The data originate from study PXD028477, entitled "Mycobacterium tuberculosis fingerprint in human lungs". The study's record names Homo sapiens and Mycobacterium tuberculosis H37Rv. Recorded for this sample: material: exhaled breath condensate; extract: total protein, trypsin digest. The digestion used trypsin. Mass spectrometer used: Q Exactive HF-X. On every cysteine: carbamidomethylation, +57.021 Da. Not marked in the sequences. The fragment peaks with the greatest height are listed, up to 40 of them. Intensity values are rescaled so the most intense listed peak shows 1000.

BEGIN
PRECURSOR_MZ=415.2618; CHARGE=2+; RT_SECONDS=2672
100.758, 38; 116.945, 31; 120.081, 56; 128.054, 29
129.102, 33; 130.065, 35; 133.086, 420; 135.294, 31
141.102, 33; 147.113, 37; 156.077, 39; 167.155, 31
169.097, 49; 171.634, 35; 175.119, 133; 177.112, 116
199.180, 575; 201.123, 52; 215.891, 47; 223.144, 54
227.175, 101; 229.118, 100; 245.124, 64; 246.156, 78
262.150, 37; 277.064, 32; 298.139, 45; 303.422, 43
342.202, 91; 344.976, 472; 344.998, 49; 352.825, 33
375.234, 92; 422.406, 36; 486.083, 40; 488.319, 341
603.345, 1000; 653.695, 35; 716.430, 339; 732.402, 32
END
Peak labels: 175.119 (y1 +R), 262.150 (y2 +S), 375.234 (y3 +L), 488.319 (y4 +L), 603.345 (y5 +D), 716.430 (y6 +I), 227.175 (b2 +II), 342.202 (b3 +D), 245.124 (y2-NH3), 199.180 (a2), 201.123 (internal LS), 229.118 (internal ID)
Top hit: IIDLLSR 0.50 or LLDIISR 0.50
Leucine and isoleucine cannot be told apart here.
Precursor neutral mass: 828.509 Da